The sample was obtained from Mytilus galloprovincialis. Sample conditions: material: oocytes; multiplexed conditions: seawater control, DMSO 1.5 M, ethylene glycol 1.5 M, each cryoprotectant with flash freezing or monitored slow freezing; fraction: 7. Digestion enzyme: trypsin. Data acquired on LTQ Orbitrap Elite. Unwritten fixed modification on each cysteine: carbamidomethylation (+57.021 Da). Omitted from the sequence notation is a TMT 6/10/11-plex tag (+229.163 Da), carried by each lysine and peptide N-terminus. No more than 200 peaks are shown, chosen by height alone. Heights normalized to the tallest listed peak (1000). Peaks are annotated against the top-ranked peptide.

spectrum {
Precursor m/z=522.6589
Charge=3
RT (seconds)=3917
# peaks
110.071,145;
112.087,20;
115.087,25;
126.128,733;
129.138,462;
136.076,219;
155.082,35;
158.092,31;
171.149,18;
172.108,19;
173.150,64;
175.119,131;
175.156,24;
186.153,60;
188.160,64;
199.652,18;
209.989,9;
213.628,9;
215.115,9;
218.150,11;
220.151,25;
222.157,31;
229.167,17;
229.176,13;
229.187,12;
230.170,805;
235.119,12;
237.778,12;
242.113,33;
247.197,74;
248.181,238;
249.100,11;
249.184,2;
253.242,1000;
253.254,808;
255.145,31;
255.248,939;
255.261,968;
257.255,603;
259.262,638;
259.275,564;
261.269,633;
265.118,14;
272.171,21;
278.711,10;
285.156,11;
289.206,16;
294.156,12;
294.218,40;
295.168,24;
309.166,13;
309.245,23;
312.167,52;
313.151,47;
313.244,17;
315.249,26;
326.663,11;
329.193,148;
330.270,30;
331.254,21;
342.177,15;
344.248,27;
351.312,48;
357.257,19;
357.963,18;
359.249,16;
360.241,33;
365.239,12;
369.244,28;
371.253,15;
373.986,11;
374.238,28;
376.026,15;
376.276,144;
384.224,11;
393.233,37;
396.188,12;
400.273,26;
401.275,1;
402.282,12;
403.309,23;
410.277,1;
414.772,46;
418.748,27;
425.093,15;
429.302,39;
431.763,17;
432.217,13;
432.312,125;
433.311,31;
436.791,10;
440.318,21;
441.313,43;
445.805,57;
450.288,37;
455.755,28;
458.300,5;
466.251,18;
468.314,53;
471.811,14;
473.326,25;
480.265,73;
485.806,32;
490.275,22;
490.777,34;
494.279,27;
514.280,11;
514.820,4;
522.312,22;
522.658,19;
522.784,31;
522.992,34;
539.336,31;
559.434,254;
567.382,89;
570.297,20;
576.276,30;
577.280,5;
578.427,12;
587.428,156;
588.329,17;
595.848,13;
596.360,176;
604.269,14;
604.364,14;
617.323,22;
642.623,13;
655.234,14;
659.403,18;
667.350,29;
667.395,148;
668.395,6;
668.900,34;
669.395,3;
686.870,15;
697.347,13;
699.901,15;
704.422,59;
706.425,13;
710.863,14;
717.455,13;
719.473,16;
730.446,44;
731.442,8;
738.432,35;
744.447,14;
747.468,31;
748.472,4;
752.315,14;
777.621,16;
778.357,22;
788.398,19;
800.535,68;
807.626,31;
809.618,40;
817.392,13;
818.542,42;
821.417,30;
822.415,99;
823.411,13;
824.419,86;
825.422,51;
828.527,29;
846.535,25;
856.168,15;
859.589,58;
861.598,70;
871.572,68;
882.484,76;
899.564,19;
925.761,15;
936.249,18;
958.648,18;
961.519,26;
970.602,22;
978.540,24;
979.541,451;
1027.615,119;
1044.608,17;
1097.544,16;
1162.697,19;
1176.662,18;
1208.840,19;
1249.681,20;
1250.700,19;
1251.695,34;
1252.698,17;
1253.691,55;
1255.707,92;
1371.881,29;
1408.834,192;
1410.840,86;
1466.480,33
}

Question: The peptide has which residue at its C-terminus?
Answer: That is lysine (K).

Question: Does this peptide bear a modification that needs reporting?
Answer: No, none to report.

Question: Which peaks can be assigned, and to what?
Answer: 376.28 = y1; 539.34 = y2; 596.36 = y3; 667.40 = y4; 738.43 = y5; 882.48 = y7; 979.54 = y8; 490.28 = y8++; 587.43 = b1; 294.22 = b1++; 371.25 = b3++; 828.53 = b4; 414.77 = b4++; 899.56 = b5; 450.29 = b5++; 970.60 = b6; 485.81 = b6++; 1027.62 = b7; 595.85 = b8++; 359.25 = y1-NH3; 961.52 = y8-H2O; 559.43 = a1; 800.54 = a4; 871.57 = a5; 522.66 = p+++; 136.08 = Y immonium; 230.17 = intact tag; 126.13 = reporter; 129.14 = reporter; 522.99 = p+++ isotope; 668.40 = y4 isotope; 669.40 = y4 2nd isotope

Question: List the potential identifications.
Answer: KPGSAAGYK
Posterior probability: 99%

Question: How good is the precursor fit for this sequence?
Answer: Calculation gives m/z 522.6588, hence an error of +0.2 ppm.

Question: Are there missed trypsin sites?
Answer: No, none.

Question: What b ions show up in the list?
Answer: b1, b3, b4, b5, b6, b7 and b8.

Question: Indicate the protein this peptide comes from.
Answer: Trifunctional enzyme subunit alpha, mitochondrial (MGAL_10B033388, A0A8B6CMG1), residues 314 to 322.